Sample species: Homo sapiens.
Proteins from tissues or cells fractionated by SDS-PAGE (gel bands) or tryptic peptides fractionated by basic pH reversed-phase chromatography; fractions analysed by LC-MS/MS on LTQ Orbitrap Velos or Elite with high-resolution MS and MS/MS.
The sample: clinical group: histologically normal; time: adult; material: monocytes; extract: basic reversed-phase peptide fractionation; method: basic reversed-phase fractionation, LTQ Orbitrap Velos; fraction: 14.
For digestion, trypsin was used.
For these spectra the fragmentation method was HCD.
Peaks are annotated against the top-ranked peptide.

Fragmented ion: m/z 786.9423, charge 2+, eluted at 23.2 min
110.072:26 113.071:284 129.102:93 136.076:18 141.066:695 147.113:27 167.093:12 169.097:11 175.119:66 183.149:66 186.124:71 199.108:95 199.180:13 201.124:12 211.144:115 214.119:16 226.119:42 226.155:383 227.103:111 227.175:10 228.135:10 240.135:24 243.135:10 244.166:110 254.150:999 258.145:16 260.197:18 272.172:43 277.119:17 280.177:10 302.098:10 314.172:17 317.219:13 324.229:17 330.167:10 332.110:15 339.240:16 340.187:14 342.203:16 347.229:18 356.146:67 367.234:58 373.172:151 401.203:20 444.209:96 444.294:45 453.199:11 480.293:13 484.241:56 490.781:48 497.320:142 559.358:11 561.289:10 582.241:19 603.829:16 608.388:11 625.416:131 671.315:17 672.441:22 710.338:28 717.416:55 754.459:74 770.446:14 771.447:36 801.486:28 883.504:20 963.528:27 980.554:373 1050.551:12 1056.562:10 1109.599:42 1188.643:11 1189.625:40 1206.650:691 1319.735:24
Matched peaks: 113.07 (a1) | 141.07 (b1) | 175.12 (y1) | 183.15 (int(LP-CO)) | 199.11 (int(PE-CO)) | 199.18 (int(LL-CO)) | 211.14 (int(LP)) | 226.16 (a2) | 227.10 (int(PE)) | 227.18 (int(LL)) | 240.14 (int(EK-H2O)) | 254.15 (b2) | 258.15 (int(EK)) | 272.17 (y2) | 324.23 (int(LLP)) | 339.24 (a3) | 340.19 (int(LPE)) | 356.15 (int(EPE)) | 367.23 (b3) | 453.20 (int(PEPE)) | 480.29 (y4-NH3) | 484.24 (int(PEEK)) | 490.78 (y8++) | 497.32 (y4) | 582.24 (int(PEPEE)) | 603.83 (y10++) | 608.39 (y5-NH3) | 625.42 (y5) | 710.34 (int(PEPEEK)) | 754.46 (y6) | 883.50 (y7) | 963.53 (y8-NH3) | 980.55 (y8) | 1109.60 (y9) | 1188.64 (y10-H2O) | 1189.63 (y10-NH3) | 1206.65 (y10) | 1319.74 (y11)
Call: [Carbamyl]-PLLPEPEEKPKPR
Confidence: firm, 99%
PTMs: carbamylation on the N-terminus
Monoisotopic mass: 1571.8671 Da
Bond coverage: 11 of 12
Protein's organism: Homo sapiens
Residues the ladder does not order: P10-K11